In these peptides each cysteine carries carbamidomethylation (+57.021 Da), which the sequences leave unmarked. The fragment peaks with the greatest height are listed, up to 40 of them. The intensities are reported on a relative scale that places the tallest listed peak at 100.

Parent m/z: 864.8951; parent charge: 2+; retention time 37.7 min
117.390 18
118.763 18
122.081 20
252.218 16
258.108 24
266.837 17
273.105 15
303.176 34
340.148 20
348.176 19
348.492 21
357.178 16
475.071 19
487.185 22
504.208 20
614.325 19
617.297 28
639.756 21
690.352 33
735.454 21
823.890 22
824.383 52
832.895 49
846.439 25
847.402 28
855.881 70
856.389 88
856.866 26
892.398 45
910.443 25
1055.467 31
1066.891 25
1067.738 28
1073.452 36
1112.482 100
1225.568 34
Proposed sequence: QEVM[Oxidation]IGYSDSGKDAGR
Reliability: weak, 50%
Competing matches: QEVM[Oxidation]LGYSDSGKDAGR [weak, 50%]
Precursor neutral mass: 1727.776 Da
Annotation (best match):
258.108	b2
303.176	y3
340.148	b3-NH3
357.178	b3
487.185	b4-NH3
504.208	b4
617.297	b5
690.352	y7
832.895	parent-CH4SO^2+
855.881	parent-H2O^2+
856.389	parent-NH3^2+
892.398	y9
1055.467	y10
1112.482	y11
1225.568	y12

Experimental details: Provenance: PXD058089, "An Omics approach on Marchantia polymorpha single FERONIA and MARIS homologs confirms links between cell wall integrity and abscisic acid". Taxon: Marchantia polymorpha. Recorded for this sample: run type: fraction series; material: thallus with rhizoids; pooled conditions: Tak-1, Tak-2, Mpfer-1, Mpmri-1; extract: strong cation exchange fractionation; fraction: SCX fraction 6. The proteins were cleaved with trypsin. The spectra come from Q Exactive Plus, and fragmentation was by HCD.